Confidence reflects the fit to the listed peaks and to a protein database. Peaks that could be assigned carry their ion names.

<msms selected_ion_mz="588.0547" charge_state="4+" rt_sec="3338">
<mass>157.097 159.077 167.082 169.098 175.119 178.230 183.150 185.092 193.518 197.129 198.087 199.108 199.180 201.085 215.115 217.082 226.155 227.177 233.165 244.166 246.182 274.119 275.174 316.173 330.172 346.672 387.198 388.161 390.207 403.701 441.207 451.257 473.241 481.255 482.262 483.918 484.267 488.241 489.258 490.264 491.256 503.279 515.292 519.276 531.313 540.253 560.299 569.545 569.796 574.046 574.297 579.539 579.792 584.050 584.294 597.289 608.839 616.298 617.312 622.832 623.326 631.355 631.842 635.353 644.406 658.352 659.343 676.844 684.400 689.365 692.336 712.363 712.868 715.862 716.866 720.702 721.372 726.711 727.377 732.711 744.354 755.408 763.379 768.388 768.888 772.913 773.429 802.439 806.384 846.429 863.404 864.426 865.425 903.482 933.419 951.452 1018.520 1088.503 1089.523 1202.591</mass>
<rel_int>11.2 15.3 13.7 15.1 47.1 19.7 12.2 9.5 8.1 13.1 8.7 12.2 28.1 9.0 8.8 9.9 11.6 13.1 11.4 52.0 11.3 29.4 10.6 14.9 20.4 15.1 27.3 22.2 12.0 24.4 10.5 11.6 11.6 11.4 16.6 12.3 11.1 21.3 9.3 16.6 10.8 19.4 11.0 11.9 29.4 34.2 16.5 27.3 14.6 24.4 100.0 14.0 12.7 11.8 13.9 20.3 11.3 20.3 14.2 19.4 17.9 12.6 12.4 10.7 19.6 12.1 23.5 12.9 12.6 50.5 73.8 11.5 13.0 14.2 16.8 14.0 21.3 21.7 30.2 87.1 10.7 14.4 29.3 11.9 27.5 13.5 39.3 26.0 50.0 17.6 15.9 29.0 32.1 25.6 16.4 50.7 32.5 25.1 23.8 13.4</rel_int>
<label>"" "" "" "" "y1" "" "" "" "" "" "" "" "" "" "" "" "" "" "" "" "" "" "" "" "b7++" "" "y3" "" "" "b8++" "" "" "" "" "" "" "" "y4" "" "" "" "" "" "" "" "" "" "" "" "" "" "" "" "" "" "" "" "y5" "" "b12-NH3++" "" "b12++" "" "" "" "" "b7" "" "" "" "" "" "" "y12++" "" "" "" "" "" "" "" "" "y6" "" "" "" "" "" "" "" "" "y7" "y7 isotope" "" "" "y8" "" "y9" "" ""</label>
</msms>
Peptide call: GPGGRPHFLTQLHSTFQTPDR 0.99
Elemental formula: C104H157N33O30
Precursor mass error: +5.2 ppm
Intensity explained: 19%
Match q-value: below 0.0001

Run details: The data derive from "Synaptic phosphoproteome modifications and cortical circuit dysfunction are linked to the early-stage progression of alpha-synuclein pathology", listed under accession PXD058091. Taxonomy: Mus musculus. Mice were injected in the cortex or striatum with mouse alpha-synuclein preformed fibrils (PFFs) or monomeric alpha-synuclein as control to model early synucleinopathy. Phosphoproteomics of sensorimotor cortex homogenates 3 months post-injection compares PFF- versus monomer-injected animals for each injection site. Sample conditions: strain: C57; material: sensorimotor cortex homogenate; treatment: alpha-synuclein preformed fibrils; time: 3 months post-injection; extract: phosphopeptide enrichment (PolyMAC). The digesting enzyme was trypsin. Which instrument and fragmentation? Orbitrap Fusion Lumos and HCD.